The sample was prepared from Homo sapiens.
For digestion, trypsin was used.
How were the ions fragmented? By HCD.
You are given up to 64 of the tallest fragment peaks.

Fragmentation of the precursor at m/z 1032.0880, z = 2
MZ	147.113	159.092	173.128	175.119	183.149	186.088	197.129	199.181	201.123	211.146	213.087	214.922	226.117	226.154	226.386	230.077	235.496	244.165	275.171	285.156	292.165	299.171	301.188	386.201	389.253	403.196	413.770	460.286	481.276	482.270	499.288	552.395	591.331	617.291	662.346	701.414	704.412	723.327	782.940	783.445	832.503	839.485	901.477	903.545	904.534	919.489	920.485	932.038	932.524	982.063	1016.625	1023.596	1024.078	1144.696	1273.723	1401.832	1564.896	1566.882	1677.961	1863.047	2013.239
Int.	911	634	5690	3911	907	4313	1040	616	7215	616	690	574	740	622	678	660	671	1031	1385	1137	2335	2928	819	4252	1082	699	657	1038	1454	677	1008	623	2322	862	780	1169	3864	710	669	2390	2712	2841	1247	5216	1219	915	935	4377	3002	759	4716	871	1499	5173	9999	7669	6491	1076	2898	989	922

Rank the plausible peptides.
* TVGQLYKEQLAKLMATLR 99%

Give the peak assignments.
ion	m/z
y11	1273.723
y12	1401.832
b2	201.123
y13	1564.896
a2	173.128
y8	903.545
y10	1144.696
y9	1016.625
y16^2+	932.038
internal-GQ	186.088
b4	386.201
y1	175.119
y6	704.412
internal-GQL	299.171
y14	1677.961
y14^2+	839.485
y7	832.503
internal-YK	292.165
y5	591.331
b5-H2O	481.276
b8-H2O	901.477
y12^2+	701.414
internal-VGQ	285.156
y3	389.253
y4	460.286
b5	499.288
y16	1863.047
b8 isotope	920.485
b8	919.489
b6	662.346
b5-NH3	482.270
y13^2+	782.940

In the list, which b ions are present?
b2, b4, b5, b6 and b8.

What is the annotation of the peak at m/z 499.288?
m/z 499.288 is due to b5, that is, the first 5 residues (TVGQL), charge 1+.